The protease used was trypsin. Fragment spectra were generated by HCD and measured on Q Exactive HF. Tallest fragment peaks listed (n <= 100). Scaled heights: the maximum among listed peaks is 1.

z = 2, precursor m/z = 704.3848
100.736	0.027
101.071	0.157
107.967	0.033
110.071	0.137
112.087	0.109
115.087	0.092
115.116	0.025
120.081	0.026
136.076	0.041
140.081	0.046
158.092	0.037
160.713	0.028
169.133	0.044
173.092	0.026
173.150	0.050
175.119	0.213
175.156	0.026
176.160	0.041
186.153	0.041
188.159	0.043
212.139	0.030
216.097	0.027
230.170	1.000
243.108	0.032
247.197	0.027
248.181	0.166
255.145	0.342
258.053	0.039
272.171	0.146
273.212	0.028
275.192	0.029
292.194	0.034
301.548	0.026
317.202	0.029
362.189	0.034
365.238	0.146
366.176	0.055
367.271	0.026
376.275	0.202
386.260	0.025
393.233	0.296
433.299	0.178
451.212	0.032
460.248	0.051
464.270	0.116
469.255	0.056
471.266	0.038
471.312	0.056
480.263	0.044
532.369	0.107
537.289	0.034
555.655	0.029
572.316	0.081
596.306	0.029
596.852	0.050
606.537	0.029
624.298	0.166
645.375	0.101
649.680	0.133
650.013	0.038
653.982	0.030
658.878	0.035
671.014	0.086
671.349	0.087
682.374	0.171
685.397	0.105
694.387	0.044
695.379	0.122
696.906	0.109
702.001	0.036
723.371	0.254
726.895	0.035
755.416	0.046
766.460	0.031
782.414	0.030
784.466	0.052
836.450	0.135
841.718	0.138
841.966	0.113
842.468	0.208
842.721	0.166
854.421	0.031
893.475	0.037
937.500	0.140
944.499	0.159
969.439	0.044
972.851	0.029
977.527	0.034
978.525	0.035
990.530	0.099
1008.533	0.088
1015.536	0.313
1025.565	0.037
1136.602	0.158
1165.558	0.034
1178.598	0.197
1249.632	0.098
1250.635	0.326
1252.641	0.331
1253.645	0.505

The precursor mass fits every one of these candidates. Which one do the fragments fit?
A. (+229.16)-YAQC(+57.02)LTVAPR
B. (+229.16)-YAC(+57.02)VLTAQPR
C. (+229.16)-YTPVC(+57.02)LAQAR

Final answer: B, (+229.16)-YAC(+57.02)VLTAQPR.

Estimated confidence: almost certain, 99%
Annotation: 101.071 immonium Q; 112.087 immonium R-NH3; 136.076 immonium Y; 158.092 y1-NH3+; 175.119 y1+; 230.170 whole tag; 255.145 y2-NH3+; 272.171 y2+; 365.238 a1+; 393.233 b1+; 464.270 b2+; 471.266 y4+; 572.316 y5+; 596.306 a3+; 624.298 b3+; 685.397 y6+; 695.379 parent-H2O++; 723.371 b4+; 766.460 y7-H2O+; 784.466 y7+; 836.450 b5+; 937.500 b6+; 944.499 y8+; 990.530 b7-H2O+; 1008.533 b7+; 1015.536 y9+; 1136.602 b8+